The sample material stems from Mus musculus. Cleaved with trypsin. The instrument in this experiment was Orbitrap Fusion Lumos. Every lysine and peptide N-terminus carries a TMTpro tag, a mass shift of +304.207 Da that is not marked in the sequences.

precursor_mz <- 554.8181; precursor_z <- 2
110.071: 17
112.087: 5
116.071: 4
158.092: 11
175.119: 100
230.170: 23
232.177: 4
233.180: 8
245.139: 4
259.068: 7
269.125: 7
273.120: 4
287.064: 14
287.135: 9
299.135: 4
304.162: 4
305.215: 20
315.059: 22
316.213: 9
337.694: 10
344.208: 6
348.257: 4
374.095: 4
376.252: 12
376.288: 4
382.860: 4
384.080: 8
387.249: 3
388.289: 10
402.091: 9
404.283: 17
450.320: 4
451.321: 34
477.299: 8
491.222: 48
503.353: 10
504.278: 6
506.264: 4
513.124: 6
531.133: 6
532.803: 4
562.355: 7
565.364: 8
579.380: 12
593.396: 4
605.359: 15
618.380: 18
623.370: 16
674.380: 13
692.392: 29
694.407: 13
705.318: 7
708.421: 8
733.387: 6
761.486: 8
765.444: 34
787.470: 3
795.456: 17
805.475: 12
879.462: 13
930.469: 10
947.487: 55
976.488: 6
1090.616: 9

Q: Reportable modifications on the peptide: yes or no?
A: No, nothing to report.

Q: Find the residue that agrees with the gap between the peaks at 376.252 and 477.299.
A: The gap equals 101.047 and corresponds to threonine (T), which has a residue mass of 101.048.

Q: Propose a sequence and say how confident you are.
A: ATQSIER
Certainty: confident, 99%
Other possibilities: n/a

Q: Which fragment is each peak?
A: 175.119 is y1; 304.162 is y2; 504.278 is y4; 733.387 is y6; 376.252 is b1; 477.299 is b2; 605.359 is b3; 692.392 is b4; 805.475 is b5; 158.092 is y1-NH3; 287.135 is y2-NH3; 674.380 is b4-H2O; 787.470 is b5-H2O; 348.257 is a1; 112.087 is imm. R-NH3; 305.215 is cleaved tag

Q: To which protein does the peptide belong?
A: Vesicle transport through interaction with t-SNAREs homolog 1B (Vti1b, O88384), residues 142 to 148.